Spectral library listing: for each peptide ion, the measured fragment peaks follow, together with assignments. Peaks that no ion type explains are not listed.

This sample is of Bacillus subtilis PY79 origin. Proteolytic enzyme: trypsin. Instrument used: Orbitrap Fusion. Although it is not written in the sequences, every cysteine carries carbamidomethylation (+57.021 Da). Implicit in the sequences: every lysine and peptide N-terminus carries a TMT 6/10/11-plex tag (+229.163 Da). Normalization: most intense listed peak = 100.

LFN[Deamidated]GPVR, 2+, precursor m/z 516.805
<peaks>
'428.26': 100 (y4)
'1032.61': 85 (parent)
'605.35': 63 (b3)
'662.37': 59 (b4)
'230.17': 33 (cleaved tag)
'175.12': 29 (y1)
'343.25': 15 (b1)
'411.24': 12 (y4-NH3)
'315.26': 12 (a1)
'830.50': 11 (a6)
'490.32': 10 (b2)
'690.36': 10 (y6)
'759.43': 6 (b5)
'354.21': 5 (y3-NH3)
'858.49': 5 (b6)
'158.09': 4 (y1-NH3)
'155.08': 4 (GP internal)
'120.08': 4 (immonium F)
</peaks>
P(correct): 99%

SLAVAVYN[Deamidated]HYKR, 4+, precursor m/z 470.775
<peaks>
'501.33': 100 (b3)
'832.50': 87 (y4)
'1110.59': 65 (y6)
'1280.70': 60 (y8)
'430.29': 52 (b2)
'1209.66': 41 (y7)
'600.39': 37 (b4)
'317.20': 19 (b1)
'671.43': 19 (b5)
'947.53': 17 (y5)
'230.17': 14 (cleaved tag)
'473.33': 13 (a3)
'402.29': 11 (a2)
'815.48': 11 (y4-NH3)
'136.08': 8 (immonium Y)
'1093.57': 8 (y6-NH3)
'110.07': 8 (immonium H)
'1379.77': 7 (y9)
'1263.68': 7 (y8-NH3)
'175.12': 6 (y1)
'695.44': 6 (y3)
'678.42': 6 (y3-NH3)
'572.40': 6 (a4)
'930.50': 5 (y5-NH3)
'416.16': 4 (YN[Deamidated]H internal)
'412.28': 4 (b2-H2O)
</peaks>
P(correct): 99%